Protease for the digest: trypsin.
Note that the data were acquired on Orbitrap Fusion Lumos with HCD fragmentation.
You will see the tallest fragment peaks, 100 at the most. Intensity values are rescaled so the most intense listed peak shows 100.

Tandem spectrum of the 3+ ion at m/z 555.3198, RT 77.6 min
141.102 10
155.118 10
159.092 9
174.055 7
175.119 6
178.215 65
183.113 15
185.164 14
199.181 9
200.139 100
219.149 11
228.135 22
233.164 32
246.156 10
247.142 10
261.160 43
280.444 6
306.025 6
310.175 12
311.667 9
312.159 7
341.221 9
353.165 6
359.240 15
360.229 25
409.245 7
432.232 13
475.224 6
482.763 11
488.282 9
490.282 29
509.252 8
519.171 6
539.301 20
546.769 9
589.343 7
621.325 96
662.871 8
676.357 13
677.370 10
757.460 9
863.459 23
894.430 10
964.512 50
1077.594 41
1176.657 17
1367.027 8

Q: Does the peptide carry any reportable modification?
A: Yes. Mods: a diglycine remnant of ubiquitin on K8.

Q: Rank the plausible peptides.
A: {"NILFVITK[GG]PDVYK": "99%"}

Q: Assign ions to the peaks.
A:
200.14,a(2)
219.15,int FV-CO
228.14,b(2)
233.16,int LF-CO
247.14,int FV
261.16,int LF
310.18,y(2)
341.22,b(3)
360.23,int LFV
409.25,y(3)
432.23,y(6)²⁺
482.76,y(7)²⁺
488.28,b(4)
539.30,y(8)²⁺
621.33,y(5)
863.46,y(6)
964.51,y(7)
1077.59,y(8)
1176.66,y(9)

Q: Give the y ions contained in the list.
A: y2, y3, y5, y6, y7, y8 and y9.

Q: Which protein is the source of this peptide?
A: Nascent polypeptide-associated complex subunit alpha (NACA, Q13765), residues 101 to 113; it is shared, with other genes numbering 1.

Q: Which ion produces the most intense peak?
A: m/z 200.139 is assigned as a(2), that is, the first 2 residues (NI), charge 1+, minus CO.